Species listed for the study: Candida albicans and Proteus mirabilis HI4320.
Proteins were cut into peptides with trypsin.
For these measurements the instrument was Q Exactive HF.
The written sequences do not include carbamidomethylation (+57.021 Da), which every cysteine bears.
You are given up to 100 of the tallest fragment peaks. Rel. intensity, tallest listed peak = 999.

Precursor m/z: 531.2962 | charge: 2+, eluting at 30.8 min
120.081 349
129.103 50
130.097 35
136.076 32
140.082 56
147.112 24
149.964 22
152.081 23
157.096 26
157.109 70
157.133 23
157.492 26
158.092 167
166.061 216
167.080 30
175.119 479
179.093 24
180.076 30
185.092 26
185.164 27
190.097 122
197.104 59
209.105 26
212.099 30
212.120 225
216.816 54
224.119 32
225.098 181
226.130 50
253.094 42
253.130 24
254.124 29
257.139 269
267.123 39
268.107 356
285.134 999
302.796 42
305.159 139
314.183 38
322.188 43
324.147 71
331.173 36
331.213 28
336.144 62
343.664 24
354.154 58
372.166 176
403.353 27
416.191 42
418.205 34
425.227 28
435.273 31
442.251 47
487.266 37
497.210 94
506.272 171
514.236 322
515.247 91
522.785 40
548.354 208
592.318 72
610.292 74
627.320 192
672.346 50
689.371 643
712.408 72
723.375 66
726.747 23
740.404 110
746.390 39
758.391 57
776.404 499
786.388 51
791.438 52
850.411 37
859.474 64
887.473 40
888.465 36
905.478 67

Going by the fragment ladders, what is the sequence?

The precursor appears at m/z 531.2962 with charge 2+; its neutral mass is 1060.578 Da.

Reading from the C-terminal end, the y series starts at water plus a proton (19.018):
y1 175.119: +156.101 = R
y2 322.188: +147.069 = F
y3 435.273: +113.085 = L/I
y4 548.354: +113.081 = L/I
y6 791.438: +243.084 = a gap that may be D + Q, or E + N, or G + W (this step gives no order)
y7 905.478: +114.040 = N
From the last y ion to the intact peptide (MH+): 156.11 = R

b ladder, starting at 1.007 for a proton, read from the N-terminus:
b(n) 514.236: +513.229 = unidentified residues
b(n) 627.320: +113.084 = L/I
b(n) 740.404: +113.084 = L/I
b(n) 887.473: +147.069 = F
MH+ - H2O - last b ion: 156.10 = R

The steps fix RN[243.084]LLFR, where a mass stands for residues that they leave open. Each L may be isoleucine.

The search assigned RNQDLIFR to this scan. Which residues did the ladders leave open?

Gap 243.084 -> QD (243.086)
The peptide's calculated mass is 1060.578 Da.

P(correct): 0.99
Assigned peaks: y1 +R 175.119, y2 +F 322.188, y3 +I 435.273, y4 +L 548.354, y6 +QD 791.438, y7 +N 905.478, b4 514.236, b5 +L 627.320, b6 +I 740.404, b7 +F 887.473, y1-H2O 157.109, y1-NH3 158.092, y2-NH3 305.159, y7-NH3 888.465, b2-NH3 254.124, b4-NH3 497.210, b5-NH3 610.292, b6-NH3 723.375, a6 712.408, a7 859.474, precursor-NH3++ 522.785, F immonium 120.081
Probable second peptide in the scan: FHSPGGFGVR, charge 2, m/z 530.77; its peaks: b2 285.134, b3 372.166, y6 592.318, y7 689.371, y8 776.404